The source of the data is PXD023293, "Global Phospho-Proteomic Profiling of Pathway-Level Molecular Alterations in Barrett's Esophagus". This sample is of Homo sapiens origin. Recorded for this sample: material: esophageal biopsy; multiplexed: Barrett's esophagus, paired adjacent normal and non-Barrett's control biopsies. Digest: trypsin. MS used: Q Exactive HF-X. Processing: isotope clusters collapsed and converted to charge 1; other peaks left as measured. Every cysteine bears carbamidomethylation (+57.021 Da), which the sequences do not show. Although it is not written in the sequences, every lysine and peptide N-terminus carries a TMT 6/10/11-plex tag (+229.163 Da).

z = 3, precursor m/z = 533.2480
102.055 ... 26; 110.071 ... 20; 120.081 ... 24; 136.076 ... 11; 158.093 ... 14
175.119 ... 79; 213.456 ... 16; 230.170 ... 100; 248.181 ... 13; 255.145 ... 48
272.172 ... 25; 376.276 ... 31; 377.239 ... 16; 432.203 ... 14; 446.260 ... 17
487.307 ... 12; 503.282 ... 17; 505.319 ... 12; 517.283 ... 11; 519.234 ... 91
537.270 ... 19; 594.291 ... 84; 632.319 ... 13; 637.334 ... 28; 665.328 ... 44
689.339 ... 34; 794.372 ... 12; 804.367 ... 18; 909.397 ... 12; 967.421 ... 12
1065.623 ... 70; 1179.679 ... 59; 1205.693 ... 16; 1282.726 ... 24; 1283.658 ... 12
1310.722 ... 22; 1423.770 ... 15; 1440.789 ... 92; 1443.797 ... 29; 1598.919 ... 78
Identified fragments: 175.119 y1 +R; 272.172 y2 +P; 432.203 y3 +C; 519.234 y4 +S; 632.319 y5 +L; 689.339 y6 +G; 804.367 y7 +D; 377.239 b1 +F; 537.270 b2 +C; 594.291 b3 +G; 665.328 b4 +A; 794.372 b5 +E; 909.397 b6 +D; 158.093 y1-NH3; 255.145 y2-NH3; 637.334 a4; 102.055 imm E; 120.081 imm F; 230.170 intact tag
Top candidate: FCGAEDGLSCPR
Match confidence: 99%
Chemical formula: C63[13C]4H105N18[15N]O22S2 | Mass error: -0.4 ppm | Share of listed intensity explained: 54% | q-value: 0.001 | Specificity: one end was not made by the enzyme | Order not shown by the fragments: none